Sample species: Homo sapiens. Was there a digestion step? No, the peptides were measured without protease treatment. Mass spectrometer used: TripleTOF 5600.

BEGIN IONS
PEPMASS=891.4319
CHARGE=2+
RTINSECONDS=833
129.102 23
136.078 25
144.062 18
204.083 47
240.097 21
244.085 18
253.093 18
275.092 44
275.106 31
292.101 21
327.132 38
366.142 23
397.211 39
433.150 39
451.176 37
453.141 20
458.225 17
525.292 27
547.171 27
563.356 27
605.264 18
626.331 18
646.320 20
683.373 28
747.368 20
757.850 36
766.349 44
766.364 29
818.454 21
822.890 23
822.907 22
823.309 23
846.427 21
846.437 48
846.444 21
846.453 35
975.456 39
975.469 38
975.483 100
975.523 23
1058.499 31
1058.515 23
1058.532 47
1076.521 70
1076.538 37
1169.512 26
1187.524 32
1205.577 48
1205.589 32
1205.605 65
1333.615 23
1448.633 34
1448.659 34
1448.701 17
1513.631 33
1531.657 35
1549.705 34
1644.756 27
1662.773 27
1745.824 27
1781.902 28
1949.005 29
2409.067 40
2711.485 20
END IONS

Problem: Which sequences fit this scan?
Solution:
1. KPALDTGYETEQDTIT, probability 99%

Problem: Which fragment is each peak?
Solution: 683.373 = b7; 846.437 = b8 +Y; 975.483 = b9 +E; 1076.521 = b10 +T; 1205.577 = b11 +E; 1333.615 = b12 +Q; 1448.659 = b13 +D; 1549.705 = b14 +T; 1662.773 = b15 +I; 1058.515 = b10-H2O; 766.349 = b14-H2O²⁺; 1644.756 = b15-H2O; 822.890 = b15-H2O²⁺; 397.211 = internal PALD; 458.225 = internal QDTI; 136.078 = imm Y

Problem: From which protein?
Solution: Semaphorin-4D (SEMA4D, Q92854), residues 808 to 823.

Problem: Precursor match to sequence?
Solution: We calculate m/z 891.4256, so the error is +7.0 ppm.

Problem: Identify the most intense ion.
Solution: The peak at m/z 975.483 comes from b9, that is, the first 9 residues (KPALDTGYE), charge 1+.

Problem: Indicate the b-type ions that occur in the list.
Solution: b7, b8, b9, b10, b11, b12, b13, b14 and b15.